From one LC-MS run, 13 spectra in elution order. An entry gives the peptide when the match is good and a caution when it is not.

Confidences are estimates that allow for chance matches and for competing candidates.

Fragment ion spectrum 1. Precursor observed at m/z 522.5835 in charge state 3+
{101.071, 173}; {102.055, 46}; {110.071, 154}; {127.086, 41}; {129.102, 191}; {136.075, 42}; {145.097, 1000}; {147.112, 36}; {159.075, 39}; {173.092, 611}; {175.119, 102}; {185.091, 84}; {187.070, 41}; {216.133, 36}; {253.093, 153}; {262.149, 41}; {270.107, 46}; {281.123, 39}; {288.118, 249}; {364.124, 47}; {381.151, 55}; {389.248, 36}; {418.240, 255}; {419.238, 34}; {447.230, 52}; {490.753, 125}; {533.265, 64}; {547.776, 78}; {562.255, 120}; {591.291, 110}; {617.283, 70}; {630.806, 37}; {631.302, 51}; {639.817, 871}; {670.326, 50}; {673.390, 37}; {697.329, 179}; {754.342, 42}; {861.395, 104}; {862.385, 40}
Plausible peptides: {"TADPSNPGRHDSVGR": "near certain"}
Modified residues: none | Molecular formula: C62H100N24O24 | Calculated monoisotopic mass: 1564.7342 Da | Bonds covered: 9 of 14 | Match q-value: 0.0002 | Taxon: Mus musculus
Peaks accounted for: {"y1": 175.119, "y4": 418.240, "y5": 533.265, "y6": 670.326, "y9++": 490.753, "y10++": 547.776, "y11++": 591.291, "y12++": 639.817, "y13++": 697.329, "b2": 173.092, "b3": 288.118, "y12-H2O++": 630.806, "y12-NH3++": 631.302, "b3-H2O": 270.107, "a2": 145.097, "int(AD-CO)": 159.075, "int(PS)": 185.091, "int(AD)": 187.070, "int(HD)": 253.093, "immonium H": 110.071}

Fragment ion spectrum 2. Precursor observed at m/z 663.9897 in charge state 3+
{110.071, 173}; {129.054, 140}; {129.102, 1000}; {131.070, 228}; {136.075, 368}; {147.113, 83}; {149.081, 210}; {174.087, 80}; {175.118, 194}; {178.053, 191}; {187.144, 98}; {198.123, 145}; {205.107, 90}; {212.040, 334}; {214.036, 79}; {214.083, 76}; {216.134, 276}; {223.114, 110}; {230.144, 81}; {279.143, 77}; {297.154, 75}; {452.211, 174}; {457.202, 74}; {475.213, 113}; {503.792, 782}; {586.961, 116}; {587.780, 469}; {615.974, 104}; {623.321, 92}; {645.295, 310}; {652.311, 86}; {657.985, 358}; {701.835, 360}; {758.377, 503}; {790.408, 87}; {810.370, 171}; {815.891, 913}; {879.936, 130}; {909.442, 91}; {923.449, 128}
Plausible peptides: {"GSSKDLLDNQSQEEQRR": "near certain"}
Modified residues: none | Molecular formula: C78H132N28O33 | Calculated monoisotopic mass: 1988.9512 Da | Bonds covered: 8 of 16 | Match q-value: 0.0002 | Taxon: Mus musculus
Peaks accounted for: {"y1": 175.118, "y3++": 230.144, "y9++": 587.780, "y10++": 645.295, "y12++": 758.377, "y13++": 815.891, "y14++": 879.936, "y14+++": 586.961, "y15++": 923.449, "y15+++": 615.974, "b5": 475.213, "b3-H2O": 214.083, "b5-H2O": 457.202, "prec-H2O+++": 657.985, "int(SK-H2O)": 198.123, "int(SK)": 216.134}

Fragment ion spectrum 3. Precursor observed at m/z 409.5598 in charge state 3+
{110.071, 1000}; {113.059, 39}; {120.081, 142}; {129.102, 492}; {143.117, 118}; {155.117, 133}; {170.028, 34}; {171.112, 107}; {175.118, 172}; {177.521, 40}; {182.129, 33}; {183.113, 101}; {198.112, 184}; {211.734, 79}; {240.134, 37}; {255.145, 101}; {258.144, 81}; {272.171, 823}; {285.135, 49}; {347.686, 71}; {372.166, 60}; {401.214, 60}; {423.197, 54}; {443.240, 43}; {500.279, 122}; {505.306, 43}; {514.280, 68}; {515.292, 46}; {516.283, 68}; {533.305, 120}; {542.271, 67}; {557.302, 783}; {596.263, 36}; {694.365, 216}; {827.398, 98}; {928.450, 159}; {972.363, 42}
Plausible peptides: {"KAVSFHGVEPR": "near certain"}
Modified residues: none | Molecular formula: C55H87N17O15 | Calculated monoisotopic mass: 1225.6568 Da | Bonds covered: 7 of 10 | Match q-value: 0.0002 | Taxon: Mus musculus
Peaks accounted for: {"y1": 175.118, "y2": 272.171, "y3": 401.214, "y4": 500.279, "y5": 557.302, "y6": 694.365, "y6++": 347.686, "y8": 928.450, "b5": 533.305, "y2-NH3": 255.145, "b2-H2O": 182.129, "b2-NH3": 183.113, "b5-H2O": 515.292, "b5-NH3": 516.283, "int(AV-CO)": 143.117, "int(AV)": 171.112, "int(AVS-H2O)": 240.134, "int(AVS)": 258.144, "int(FH)": 285.135, "int(SFH)": 372.166, "int(HGVE)": 423.197, "immonium H": 110.071, "immonium F": 120.081}

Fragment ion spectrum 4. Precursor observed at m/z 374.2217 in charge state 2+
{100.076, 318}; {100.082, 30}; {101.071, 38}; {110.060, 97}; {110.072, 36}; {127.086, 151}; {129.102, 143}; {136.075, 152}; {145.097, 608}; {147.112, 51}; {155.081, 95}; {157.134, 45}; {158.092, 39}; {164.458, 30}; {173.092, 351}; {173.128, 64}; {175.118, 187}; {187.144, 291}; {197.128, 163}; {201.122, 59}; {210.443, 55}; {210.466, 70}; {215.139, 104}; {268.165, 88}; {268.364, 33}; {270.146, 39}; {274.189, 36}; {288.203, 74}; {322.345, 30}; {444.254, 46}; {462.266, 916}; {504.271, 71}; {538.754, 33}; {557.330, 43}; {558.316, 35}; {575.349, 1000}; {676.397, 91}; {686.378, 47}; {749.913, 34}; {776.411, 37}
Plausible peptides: {"ATLSSIR": "near certain"}
Modified residues: none | Molecular formula: C31H58N10O11 | Calculated monoisotopic mass: 746.4287 Da | Bonds covered: 5 of 6 | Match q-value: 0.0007 | Taxon: Mus musculus
Peaks accounted for: {"y1": 175.118, "y2": 288.203, "y4": 462.266, "y5": 575.349, "y6": 676.397, "b2": 173.092, "y1-NH3": 158.092, "y4-H2O": 444.254, "b2-H2O": 155.081, "b3-H2O": 268.165, "a2": 145.097, "int(LS-CO)": 173.128, "int(TL-CO)": 187.144, "int(TL-H2O)": 197.128, "int(LS)": 201.122, "int(TL)": 215.139}

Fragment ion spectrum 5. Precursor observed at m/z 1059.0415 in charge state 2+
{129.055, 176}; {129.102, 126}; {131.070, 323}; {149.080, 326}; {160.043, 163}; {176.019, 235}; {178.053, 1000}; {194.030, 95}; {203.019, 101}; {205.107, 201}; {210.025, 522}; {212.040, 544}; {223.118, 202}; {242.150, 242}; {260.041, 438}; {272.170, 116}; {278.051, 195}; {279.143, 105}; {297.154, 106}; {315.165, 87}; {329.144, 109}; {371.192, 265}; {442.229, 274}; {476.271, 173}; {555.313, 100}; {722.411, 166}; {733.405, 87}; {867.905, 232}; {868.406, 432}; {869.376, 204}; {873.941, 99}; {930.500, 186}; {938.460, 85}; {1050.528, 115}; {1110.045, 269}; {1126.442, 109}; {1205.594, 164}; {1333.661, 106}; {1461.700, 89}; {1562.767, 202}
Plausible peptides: {"IQEALTQQSQEQKESLEK": "near certain"}
Modified residues: none | Molecular formula: C88H149N25O35 | Calculated monoisotopic mass: 2116.0648 Da | Bonds covered: 9 of 17 | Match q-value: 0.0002 | Taxon: Mus musculus
Peaks accounted for: {"y4": 476.271, "y6": 733.405, "y10": 1205.594, "y11": 1333.661, "y12": 1461.700, "y13": 1562.767, "y15++": 873.941, "y16++": 938.460, "b2": 242.150, "b3": 371.192, "b4": 442.229, "b5": 555.313, "y1-H2O": 129.102, "prec-NH3++": 1050.528, "int(QEA)": 329.144}

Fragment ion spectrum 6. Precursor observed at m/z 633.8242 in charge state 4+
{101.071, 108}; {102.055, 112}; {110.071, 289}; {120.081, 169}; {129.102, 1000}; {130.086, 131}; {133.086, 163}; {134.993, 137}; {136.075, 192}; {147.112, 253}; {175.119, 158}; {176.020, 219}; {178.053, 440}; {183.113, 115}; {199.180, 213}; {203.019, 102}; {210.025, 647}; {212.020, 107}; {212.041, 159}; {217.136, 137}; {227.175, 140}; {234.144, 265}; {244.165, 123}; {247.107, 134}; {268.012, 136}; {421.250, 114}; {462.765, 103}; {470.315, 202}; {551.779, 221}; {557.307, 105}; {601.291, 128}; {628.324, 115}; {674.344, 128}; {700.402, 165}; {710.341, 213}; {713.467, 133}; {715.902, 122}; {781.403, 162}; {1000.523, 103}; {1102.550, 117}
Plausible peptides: {"GVGKREEIMITSEPSHDSFVVSK": "very likely"}
Modified residues: none | Molecular formula: C109H178N30O37S | Calculated monoisotopic mass: 2531.2690 Da | Bonds covered: 6 of 22 | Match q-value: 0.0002 | Taxon: Mus musculus
Peaks accounted for: {"y1": 147.112, "y2": 234.144, "y7": 781.403, "y10": 1102.550, "y10++": 551.779, "y13++": 710.341, "b9": 1000.523, "b10++": 557.307, "y1-NH3": 130.086, "a2": 129.102, "immonium E": 102.055, "immonium H": 110.071, "immonium F": 120.081}

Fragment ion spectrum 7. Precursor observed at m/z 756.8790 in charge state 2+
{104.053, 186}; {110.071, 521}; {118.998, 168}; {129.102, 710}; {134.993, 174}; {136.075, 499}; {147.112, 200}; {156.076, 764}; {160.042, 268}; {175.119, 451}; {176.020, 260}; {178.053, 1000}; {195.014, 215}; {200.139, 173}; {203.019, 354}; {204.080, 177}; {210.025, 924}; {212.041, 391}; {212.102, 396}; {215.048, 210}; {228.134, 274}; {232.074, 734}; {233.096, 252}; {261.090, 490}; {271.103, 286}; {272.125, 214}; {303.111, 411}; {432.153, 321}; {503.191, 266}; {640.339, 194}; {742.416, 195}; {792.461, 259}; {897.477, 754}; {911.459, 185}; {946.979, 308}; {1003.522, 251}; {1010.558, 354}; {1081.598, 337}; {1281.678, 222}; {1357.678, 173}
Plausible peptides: {"AC(cam)AEALGSLKQLDH": "near certain"}
Modified residues: carbamidomethylation on C2 | Molecular formula: C63H105N19O22S | Calculated monoisotopic mass: 1511.7402 Da | Bonds covered: 8 of 13 | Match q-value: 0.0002
Peaks accounted for: {"y1": 156.076, "y2": 271.103, "y5": 640.339, "y8": 897.477, "y9": 1010.558, "y10": 1081.598, "y12": 1281.678, "b2": 232.074, "b3": 303.111, "b4": 432.153, "b5": 503.191, "b13": 1357.678, "a2": 204.080, "int(AEA)": 272.125, "immonium H": 110.071}

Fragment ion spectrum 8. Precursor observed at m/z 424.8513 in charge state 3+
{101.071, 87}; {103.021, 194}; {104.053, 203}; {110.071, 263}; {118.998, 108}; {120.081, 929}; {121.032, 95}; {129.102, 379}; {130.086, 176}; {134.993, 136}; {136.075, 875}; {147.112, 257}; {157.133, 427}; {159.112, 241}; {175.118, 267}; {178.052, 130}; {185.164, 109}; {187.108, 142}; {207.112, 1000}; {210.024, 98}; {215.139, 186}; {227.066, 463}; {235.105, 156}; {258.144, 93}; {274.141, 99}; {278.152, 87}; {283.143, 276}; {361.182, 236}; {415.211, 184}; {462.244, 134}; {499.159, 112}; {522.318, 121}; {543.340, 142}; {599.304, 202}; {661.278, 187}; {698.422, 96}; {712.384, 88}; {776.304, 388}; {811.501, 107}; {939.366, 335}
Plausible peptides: {"VSFYDMDHMK": "near certain"}
Modified residues: none | Molecular formula: C56H81N13O17S2 | Calculated monoisotopic mass: 1271.5315 Da | Bonds covered: 7 of 9 | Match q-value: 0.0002 | Taxon: Mus musculus
Peaks accounted for: {"y1": 147.112, "y2": 278.152, "y3": 415.211, "y5": 661.278, "y6": 776.304, "y7": 939.366, "b2": 187.108, "y1-H2O": 129.102, "y1-NH3": 130.086, "a2": 159.112, "int(SF-CO)": 207.112, "int(SF)": 235.105, "int(DMDH)": 499.159, "immonium M": 104.053, "immonium H": 110.071, "immonium F": 120.081, "immonium Y": 136.075}

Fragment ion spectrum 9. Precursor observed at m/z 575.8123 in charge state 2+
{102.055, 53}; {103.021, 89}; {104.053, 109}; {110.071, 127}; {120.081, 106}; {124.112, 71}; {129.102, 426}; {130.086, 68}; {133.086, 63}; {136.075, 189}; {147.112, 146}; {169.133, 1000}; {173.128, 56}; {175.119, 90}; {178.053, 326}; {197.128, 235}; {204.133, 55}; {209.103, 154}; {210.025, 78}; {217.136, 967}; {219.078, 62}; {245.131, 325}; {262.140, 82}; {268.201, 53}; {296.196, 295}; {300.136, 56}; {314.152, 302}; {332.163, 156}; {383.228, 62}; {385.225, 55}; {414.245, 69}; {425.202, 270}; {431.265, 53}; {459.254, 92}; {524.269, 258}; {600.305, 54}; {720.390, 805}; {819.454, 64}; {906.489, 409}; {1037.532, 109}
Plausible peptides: {"IMSVPVVYDK": "near certain"}
Modified residues: none | Molecular formula: C53H87N11O15S | Calculated monoisotopic mass: 1149.6104 Da | Bonds covered: 8 of 9 | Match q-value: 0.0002
Peaks accounted for: {"y1": 147.112, "y2": 262.140, "y3": 425.202, "y4": 524.269, "y6": 720.390, "y7": 819.454, "y8": 906.489, "y9": 1037.532, "b2": 245.131, "b3": 332.163, "y1-H2O": 129.102, "y1-NH3": 130.086, "b3-H2O": 314.152, "a2": 217.136, "int(VP-CO)": 169.133, "int(VP)": 197.128, "int(MS)": 219.078, "int(VPV)": 296.196, "int(SVPV)": 383.228, "immonium M": 104.053, "immonium Y": 136.075}

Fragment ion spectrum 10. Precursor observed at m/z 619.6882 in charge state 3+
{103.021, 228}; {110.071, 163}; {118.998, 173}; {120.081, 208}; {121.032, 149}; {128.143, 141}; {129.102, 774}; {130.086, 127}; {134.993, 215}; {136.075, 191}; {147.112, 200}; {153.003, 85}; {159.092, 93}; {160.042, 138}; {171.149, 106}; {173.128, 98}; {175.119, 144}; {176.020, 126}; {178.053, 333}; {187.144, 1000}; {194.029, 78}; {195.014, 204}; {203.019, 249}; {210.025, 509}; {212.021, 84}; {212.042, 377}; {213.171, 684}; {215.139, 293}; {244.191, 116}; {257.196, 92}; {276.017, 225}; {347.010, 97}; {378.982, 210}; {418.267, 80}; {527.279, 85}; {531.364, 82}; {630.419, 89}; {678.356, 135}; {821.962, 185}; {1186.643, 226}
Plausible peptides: {"TLAEKKPDTGWVITGLK": "very likely"}
Modified residues: none | Molecular formula: C85H141N21O25 | Calculated monoisotopic mass: 1856.0407 Da | Bonds covered: 5 of 16 | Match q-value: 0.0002 | Taxon: Mus musculus
Peaks accounted for: {"y1": 147.112, "y4": 418.267, "y6": 630.419, "y11": 1186.643, "y15++": 821.962, "b2": 215.139, "y1-H2O": 129.102, "y1-NH3": 130.086, "a2": 187.144, "immonium W": 159.092}

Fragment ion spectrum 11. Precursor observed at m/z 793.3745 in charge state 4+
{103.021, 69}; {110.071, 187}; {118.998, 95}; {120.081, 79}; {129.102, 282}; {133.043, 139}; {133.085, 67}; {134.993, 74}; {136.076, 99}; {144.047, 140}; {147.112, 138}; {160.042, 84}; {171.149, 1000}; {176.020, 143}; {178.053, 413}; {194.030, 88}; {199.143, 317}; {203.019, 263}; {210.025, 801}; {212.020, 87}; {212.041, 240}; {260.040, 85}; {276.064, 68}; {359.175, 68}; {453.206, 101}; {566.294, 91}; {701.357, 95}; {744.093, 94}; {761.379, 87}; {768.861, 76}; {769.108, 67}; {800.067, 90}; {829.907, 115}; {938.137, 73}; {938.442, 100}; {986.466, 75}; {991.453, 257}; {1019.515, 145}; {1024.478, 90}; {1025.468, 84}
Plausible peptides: {"VVC(cam)DENGSKGYGFVHFETQEAAERAIEK": "toss-up"}
Peaks accounted for: {"y1": 147.112, "y13++": 761.379, "y14++": 829.907, "y26+++": 991.453, "y27+++": 1024.478, "b2": 199.143, "b3": 359.175, "y1-H2O": 129.102, "a2": 171.149, "immonium H": 110.071, "immonium F": 120.081, "immonium C(cam)": 133.043, "immonium Y": 136.076}

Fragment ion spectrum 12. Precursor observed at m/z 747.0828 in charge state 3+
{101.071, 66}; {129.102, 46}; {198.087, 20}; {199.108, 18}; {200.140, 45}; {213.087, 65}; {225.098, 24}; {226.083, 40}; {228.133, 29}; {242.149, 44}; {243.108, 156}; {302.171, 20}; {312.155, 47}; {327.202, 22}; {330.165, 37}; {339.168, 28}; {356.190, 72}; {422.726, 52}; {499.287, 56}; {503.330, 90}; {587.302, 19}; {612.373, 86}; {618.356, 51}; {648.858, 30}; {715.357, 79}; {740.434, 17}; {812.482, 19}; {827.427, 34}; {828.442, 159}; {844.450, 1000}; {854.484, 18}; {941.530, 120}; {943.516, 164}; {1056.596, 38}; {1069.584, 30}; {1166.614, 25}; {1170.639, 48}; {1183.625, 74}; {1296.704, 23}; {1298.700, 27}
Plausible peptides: {"(ac)-STVKEQLIQNLVPEDKLSR": "near certain"}
Modified residues: acetylation on the N-terminus | Molecular formula: C97H167N27O33 | Calculated monoisotopic mass: 2238.2220 Da | Bonds covered: 11 of 18 | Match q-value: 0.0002 | Taxon: Mus musculus
Peaks accounted for: {"y4": 503.330, "y5": 618.356, "y7": 844.450, "y7++": 422.726, "y8": 943.516, "y9": 1056.596, "y10": 1170.639, "y11": 1298.700, "b3": 330.165, "b5": 587.302, "b6": 715.357, "b7": 828.442, "b8": 941.530, "b9": 1069.584, "b10": 1183.625, "b11": 1296.704, "b11++": 648.858, "y7-NH3": 827.427, "b2-H2O": 213.087, "b3-H2O": 312.155, "b10-NH3": 1166.614, "a3": 302.171, "int(NL-CO)": 200.140, "int(NL)": 228.133, "int(QL)": 242.149, "int(QN)": 243.108, "int(NLV)": 327.202, "int(IQN)": 356.190, "int(KEQL)": 499.287, "immonium Q": 101.071}

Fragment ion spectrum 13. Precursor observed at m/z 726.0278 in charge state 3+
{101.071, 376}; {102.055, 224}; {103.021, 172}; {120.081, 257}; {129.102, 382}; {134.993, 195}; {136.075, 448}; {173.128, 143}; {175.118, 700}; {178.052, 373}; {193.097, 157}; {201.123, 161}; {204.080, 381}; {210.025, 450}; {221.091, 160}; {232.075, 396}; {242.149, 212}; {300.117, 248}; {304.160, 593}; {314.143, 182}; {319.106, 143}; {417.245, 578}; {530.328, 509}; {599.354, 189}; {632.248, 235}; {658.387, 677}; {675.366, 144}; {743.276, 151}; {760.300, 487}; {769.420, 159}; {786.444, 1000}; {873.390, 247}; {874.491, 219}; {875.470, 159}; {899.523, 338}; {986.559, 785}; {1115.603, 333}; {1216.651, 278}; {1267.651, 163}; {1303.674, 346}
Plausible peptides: {"C(cam)ASQGQQLSTESLQQLLER": "near certain"}
Modified residues: carbamidomethylation on C1 | Molecular formula: C88H150N28O34S | Calculated monoisotopic mass: 2175.0590 Da | Bonds covered: 15 of 18 | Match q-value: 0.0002 | Taxon: Mus musculus
Peaks accounted for: {"y1": 175.118, "y2": 304.160, "y3": 417.245, "y4": 530.328, "y5": 658.387, "y6": 786.444, "y7": 899.523, "y8": 986.559, "y9": 1115.603, "y10": 1216.651, "y11": 1303.674, "b2": 232.075, "b3": 319.106, "b6": 632.248, "b7": 760.300, "b8": 873.390, "y6-NH3": 769.420, "b7-NH3": 743.276, "a2": 204.080, "int(LS-CO)": 173.128, "int(LS)": 201.123, "int(QL)": 242.149, "int(QGQ)": 314.143, "immonium Q": 101.071, "immonium E": 102.055}

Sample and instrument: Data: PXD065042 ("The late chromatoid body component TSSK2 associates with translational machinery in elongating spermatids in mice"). The sample was obtained from Mus musculus. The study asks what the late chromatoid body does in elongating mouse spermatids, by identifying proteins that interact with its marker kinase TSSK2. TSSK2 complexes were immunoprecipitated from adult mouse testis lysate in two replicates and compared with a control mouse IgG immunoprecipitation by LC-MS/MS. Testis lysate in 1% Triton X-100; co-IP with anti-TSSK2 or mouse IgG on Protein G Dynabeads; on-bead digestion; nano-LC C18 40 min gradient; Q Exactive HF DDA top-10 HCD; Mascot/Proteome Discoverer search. Conditions of this sample: strain: C57BL/6; material: testis lysate; treatment: anti-TSSK2 immunoprecipitation; extract: co-immunoprecipitation on Protein G beads. The digest was prepared with trypsin. Instrument: Q Exactive HF; fragmentation: HCD.